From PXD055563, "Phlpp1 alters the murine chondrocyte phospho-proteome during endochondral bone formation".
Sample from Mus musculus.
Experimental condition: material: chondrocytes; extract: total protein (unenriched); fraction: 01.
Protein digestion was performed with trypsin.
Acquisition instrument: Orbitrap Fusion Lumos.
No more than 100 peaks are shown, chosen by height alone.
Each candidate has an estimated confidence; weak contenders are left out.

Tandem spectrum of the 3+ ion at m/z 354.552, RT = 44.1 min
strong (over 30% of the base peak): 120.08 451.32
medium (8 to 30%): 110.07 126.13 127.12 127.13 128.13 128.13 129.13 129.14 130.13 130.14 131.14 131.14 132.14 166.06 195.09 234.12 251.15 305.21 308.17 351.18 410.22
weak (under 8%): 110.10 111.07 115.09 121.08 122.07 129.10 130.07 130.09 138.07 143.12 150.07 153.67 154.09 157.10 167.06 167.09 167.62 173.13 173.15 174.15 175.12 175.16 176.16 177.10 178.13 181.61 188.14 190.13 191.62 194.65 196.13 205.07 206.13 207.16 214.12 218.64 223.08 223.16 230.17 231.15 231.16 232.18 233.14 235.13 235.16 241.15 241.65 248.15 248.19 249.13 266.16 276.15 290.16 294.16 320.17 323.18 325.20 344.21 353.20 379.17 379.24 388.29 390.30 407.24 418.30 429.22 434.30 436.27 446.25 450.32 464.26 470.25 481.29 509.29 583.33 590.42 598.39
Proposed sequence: IHGVGFK(tmtpro)
Confidence: fairly high
Monoisotopic mass: 1060.6354 Da
Share of listed intensity explained: 77%
Bonds covered: 5 of 6
Protein match: Large ribosomal subunit protein eL31 (Rpl31, P62900)
Residues whose order the peaks leave open: I1-H2
Peak assignments: 110.07 [imm(H)], 111.07 [imm(H) iso1], 120.08 [imm(F)], 121.08 [imm(F) iso1], 126.13 [tag reporter], 127.12 [tag reporter], 127.13 [tag reporter], 128.13 [tag reporter], 128.13 [tag reporter], 129.10 [internal-GV-CO], 129.13 [tag reporter], 129.14 [tag reporter], 130.13 [tag reporter], 130.14 [tag reporter], 131.14 [tag reporter], 131.14 [tag reporter], 132.14 [tag reporter], 157.10 [internal-GV], 167.09 [internal-HG-CO], 195.09 [internal-HG], 214.12 [internal-GVG], 223.16 [a(2)], 233.14 [b(2)-H2O], 251.15 [b(2)], 290.16 [b(3)-H2O], 294.16 [internal-HGV], 305.21 [cleaved tag], 308.17 [b(3)], 351.18 [internal-HGVG], 379.24 [a(4)], 407.24 [b(4)], 434.30 [y(1)-NH3], 436.27 [a(5)], 446.25 [b(5)-H2O], 451.32 [y(1)], 464.26 [b(5)], 598.39 [y(2)]